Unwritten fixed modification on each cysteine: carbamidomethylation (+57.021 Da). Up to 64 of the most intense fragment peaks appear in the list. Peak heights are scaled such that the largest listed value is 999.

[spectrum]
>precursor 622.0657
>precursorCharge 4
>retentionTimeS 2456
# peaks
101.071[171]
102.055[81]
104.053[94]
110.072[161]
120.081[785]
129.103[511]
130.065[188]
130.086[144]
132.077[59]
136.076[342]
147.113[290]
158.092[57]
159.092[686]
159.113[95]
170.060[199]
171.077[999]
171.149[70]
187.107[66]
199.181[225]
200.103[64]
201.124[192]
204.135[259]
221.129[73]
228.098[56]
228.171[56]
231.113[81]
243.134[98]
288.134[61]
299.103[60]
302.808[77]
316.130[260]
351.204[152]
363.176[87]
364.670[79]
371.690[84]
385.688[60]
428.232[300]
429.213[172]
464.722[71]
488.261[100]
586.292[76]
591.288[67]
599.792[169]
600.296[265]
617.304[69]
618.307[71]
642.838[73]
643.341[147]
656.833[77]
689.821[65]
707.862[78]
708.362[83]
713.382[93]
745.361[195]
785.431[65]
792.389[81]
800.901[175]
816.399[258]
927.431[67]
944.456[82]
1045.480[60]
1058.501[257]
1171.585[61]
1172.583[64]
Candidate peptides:
1. [+42.0106]-MGGKEDLIWELLNQAQEHFGK [90%]
Mods: acetylation on the N-terminus
Elemental formula: C111H169N29O34S
Matched intensity: 48%
Bond coverage: 11 of 20
Protein match: Serotransferrin (TF, P02787)
Observed mass: 2484.234 Da
Annotated peaks: [(101.07, "immonium Q"), (102.06, "immonium E"), (104.05, "immonium M"), (110.07, "immonium H"), (120.08, "immonium F"), (129.10, "y(1)-H2O"), (130.09, "y(1)-NH3"), (147.11, "y(1)"), (159.09, "immonium W"), (187.11, "y(2)-NH3"), (204.14, "y(2)"), (351.20, "y(3)"), (364.67, "y(6)-NH3++"), (429.21, "internal IWE"), (488.26, "y(4)"), (586.29, "y(10)++"), (617.30, "y(5)"), (642.84, "y(11)++"), (745.36, "y(6)"), (816.40, "y(7)"), (927.43, "y(8)-NH3"), (944.46, "y(8)"), (1058.50, "y(9)"), (1171.59, "y(10)"), (1172.58, "y(10) 13C")]

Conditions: Sample from Homo sapiens. Fragmentation type: HCD.